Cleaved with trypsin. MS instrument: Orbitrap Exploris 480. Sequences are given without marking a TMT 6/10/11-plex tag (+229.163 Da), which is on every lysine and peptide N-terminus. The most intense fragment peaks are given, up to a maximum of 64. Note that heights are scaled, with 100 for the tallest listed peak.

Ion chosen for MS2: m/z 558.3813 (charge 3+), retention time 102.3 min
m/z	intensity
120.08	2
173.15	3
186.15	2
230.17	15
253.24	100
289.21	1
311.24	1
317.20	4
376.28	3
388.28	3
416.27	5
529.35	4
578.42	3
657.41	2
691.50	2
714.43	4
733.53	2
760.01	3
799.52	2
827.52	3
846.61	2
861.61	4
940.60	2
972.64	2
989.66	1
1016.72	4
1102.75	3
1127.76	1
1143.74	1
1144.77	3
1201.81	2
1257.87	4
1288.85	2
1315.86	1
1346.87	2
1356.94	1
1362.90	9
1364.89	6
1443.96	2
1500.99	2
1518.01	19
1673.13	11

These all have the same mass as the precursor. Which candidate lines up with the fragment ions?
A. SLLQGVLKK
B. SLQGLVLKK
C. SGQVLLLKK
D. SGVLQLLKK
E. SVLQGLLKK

The answer is E. b and y ions matched in the spectrum: 7 for A, 7 for B, 8 for C, 8 for D and 14 for E.

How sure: 0.99
Annotation: 230.17 = whole tag | 289.21 = a1 | 317.20 = b1 | 376.28 = y1 | 388.28 = a2 | 416.27 = b2 | 529.35 = b3 | 657.41 = b4 | 714.43 = b5 | 733.53 = y2 | 799.52 = a6 | 827.52 = b6 | 846.61 = y3 | 940.60 = b7 | 1016.72 = y5 | 1144.77 = y6 | 1257.87 = y7 | 1356.94 = y8 | 1673.13 = p